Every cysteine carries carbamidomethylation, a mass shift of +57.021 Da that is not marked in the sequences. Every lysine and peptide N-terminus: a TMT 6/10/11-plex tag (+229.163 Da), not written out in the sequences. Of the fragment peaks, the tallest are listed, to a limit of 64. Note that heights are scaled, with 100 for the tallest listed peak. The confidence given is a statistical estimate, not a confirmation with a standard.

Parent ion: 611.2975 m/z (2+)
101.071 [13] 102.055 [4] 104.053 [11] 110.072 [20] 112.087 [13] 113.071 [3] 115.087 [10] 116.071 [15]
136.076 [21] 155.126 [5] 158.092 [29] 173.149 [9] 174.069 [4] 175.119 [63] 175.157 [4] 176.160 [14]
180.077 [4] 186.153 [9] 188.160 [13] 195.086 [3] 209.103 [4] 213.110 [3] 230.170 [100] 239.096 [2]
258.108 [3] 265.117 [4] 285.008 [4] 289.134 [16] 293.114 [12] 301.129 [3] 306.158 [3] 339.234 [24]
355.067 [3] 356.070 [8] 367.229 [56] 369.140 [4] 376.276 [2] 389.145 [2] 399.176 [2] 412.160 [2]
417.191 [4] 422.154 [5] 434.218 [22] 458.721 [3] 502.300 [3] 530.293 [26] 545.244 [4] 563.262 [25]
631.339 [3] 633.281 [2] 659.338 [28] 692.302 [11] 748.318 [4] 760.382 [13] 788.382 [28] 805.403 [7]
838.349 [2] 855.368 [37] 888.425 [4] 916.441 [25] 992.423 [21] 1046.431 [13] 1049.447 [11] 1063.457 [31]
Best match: HYEEQMR
Estimated confidence: very strong, 99%
Theoretical neutral mass: 1220.5811 Da
Precursor mass error: -0.5 ppm
Share of listed intensity explained: 74%
Bonds covered: 6 of 6
Species: Homo sapiens
Assignments:
m/z 175.119: y1
m/z 306.158: y2
m/z 434.218: y3
m/z 563.262: y4
m/z 692.302: y5
m/z 855.368: y6
m/z 367.229: b1
m/z 530.293: b2
m/z 659.338: b3
m/z 788.382: b4
m/z 916.441: b5
m/z 458.721: b5++
m/z 158.092: y1-NH3
m/z 289.134: y2-NH3
m/z 417.191: y3-NH3
m/z 545.244: y4-H2O
m/z 838.349: y6-NH3
m/z 339.234: a1
m/z 502.300: a2
m/z 631.339: a3
m/z 760.382: a4
m/z 258.108: EQ internal
m/z 265.117: YE-CO internal
m/z 293.114: YE internal
m/z 422.154: YEE internal
m/z 101.071: Imm-Q
m/z 102.055: Imm-E
m/z 104.053: Imm-M
m/z 110.072: Imm-H
m/z 112.087: Imm-R-NH3
m/z 136.076: Imm-Y
m/z 230.170: tag ion

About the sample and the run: Organism: Homo sapiens. Kinobeads competition pull-down with PARP inhibitors (olaparib, talazoparib, niraparib) in a lysate mix of human cell lines and placenta, in a 9-point dose-response with TMT quantification. The aim is to find kinase off-targets of each inhibitor. The sample: material: lysate mix of HEK293, K-562, HepG2 cells and placenta; method: kinobeads pull-down, TMT labelled. Digestion of the proteins employed trypsin.